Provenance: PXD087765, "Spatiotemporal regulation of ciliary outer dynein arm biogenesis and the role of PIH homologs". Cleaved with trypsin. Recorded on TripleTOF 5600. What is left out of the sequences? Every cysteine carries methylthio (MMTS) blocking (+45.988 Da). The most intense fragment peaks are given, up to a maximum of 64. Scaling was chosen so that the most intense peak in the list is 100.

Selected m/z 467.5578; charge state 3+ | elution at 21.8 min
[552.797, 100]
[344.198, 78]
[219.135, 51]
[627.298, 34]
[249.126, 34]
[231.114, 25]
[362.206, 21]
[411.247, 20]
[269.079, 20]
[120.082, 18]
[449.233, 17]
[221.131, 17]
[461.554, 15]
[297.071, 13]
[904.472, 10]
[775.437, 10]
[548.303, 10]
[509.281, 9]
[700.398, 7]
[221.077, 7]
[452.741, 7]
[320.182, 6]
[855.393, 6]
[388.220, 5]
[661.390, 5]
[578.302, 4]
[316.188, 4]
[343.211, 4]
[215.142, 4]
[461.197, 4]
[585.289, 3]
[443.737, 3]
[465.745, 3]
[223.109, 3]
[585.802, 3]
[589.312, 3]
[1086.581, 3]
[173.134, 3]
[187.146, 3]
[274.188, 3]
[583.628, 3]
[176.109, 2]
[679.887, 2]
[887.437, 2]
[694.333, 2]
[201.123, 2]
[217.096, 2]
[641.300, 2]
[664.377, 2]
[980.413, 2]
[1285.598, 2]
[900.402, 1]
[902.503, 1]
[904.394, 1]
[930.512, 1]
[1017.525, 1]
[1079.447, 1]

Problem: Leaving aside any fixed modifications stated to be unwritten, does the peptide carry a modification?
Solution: Nope.

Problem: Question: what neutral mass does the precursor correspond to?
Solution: The calculation (m/z − 1.00728) × 3 returns 1399.652 Da.

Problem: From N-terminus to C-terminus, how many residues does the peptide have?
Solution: The peptide is 11 residues long.

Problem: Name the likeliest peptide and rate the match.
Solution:
* FCSLENIHHVR: 99%

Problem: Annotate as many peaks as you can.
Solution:
y2	274.188
y3	411.247
y4	548.303
y5	661.390
y6	775.437
y6^2+	388.220
y7	904.472
y7^2+	452.741
y8^2+	509.281
y9^2+	552.797
y10^2+	627.298
b2	297.071
y7-NH3	887.437
y7-H2O^2+	443.737
y9-H2O	1086.581
a2	269.079
prec-H2O^3+	461.554
internal-SL	201.123
imm. F	120.082